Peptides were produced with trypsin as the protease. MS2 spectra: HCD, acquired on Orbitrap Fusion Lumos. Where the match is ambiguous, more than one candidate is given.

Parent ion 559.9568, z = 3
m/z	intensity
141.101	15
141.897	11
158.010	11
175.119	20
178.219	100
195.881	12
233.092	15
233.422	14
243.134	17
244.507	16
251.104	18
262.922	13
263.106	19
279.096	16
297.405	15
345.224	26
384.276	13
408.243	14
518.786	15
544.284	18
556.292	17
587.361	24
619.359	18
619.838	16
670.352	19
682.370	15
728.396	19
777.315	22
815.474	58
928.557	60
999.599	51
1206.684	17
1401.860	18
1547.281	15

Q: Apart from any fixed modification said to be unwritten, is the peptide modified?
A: Yes. To report: a diglycine remnant of ubiquitin on K11.

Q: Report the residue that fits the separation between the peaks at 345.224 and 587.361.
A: The residue mass of lysine (K) with a diglycine remnant of ubiquitin is 242.138, which matches the gap of 242.137.

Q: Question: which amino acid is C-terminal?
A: The residue is arginine (R).

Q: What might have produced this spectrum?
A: YDGSQQALDLK(gg)GLR 99%

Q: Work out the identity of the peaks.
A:
175.119: y1
251.104: a2
279.096: b2
345.224: y3
408.243: y6 2+
587.361: y4
619.359: y10-H2O 2+
815.474: y6
928.557: y7
999.599: y8